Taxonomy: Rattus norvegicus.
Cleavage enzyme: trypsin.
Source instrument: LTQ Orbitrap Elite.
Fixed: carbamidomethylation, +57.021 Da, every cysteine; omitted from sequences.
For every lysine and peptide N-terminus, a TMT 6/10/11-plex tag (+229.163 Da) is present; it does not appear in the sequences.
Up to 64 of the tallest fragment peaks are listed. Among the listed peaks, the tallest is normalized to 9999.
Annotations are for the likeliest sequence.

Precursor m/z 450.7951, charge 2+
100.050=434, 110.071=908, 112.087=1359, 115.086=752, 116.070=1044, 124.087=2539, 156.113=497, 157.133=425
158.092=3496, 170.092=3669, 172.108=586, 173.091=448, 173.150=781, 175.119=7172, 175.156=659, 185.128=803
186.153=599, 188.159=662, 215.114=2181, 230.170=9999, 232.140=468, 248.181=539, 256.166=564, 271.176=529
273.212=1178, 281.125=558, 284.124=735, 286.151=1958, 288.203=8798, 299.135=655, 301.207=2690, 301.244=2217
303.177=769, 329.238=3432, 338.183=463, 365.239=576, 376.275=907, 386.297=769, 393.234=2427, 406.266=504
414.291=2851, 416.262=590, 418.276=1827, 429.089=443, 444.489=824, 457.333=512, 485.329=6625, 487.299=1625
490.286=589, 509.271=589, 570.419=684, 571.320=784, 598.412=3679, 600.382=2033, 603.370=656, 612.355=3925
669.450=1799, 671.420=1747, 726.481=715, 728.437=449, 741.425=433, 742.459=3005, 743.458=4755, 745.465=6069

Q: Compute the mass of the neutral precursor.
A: Evaluating 2 × (m/z − 1.00728) gives 899.576 Da.

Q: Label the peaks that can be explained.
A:
112.087: R-NH3 immonium
158.092: y1-NH3
175.119: y1
215.114: y2-NH3
230.170: cleaved tag
232.140: y2
256.166: int AIA
273.212: a1
286.151: y3-NH3
301.207: b1
303.177: y3
386.297: a2
414.291: b2
416.262: y4
457.333: a3
485.329: b3
487.299: y5
570.419: a4
598.412: b4
600.382: y6
669.450: b5

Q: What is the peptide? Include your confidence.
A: AIAIAGR, high, 98%